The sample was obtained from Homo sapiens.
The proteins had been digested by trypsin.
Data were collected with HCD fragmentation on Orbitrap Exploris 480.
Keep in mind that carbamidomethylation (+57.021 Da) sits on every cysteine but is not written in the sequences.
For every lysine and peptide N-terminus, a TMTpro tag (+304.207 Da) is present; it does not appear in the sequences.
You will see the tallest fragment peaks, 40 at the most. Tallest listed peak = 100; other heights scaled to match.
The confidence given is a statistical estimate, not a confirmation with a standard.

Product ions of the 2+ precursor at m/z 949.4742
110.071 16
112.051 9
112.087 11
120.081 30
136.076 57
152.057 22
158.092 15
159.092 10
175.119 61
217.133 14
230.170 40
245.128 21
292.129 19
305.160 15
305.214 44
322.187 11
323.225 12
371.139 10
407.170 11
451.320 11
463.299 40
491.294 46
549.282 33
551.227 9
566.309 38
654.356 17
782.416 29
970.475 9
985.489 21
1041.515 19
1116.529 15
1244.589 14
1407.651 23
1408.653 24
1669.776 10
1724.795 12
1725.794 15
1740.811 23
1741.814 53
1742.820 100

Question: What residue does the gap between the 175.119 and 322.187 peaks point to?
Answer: The residue matching the gap of 147.068 is phenylalanine (F), residue mass 147.068.

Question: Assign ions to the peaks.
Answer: 175.12 [y1], 322.19 [y2], 566.31 [y4], 985.49 [y8], 1116.53 [y9], 1244.59 [y10], 1407.65 [y11], 491.29 [b1], 654.36 [b2], 782.42 [b3], 970.48 [b5], 1041.52 [b6], 158.09 [y1-NH3], 305.16 [y2-NH3], 549.28 [y4-NH3], 463.30 [a1], 217.13 [int. PF-CO], 245.13 [int. PF], 292.13 [int. YQ], 112.09 [imm(R-NH3)], 120.08 [imm(F)], 136.08 [imm(Y)], 159.09 [imm(W)], 305.21 [tag ion], 1408.65 [y11 M+1]

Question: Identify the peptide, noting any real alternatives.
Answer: WYQMGAYQPFFR
P(correct): 99%

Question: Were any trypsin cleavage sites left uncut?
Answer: None were missed.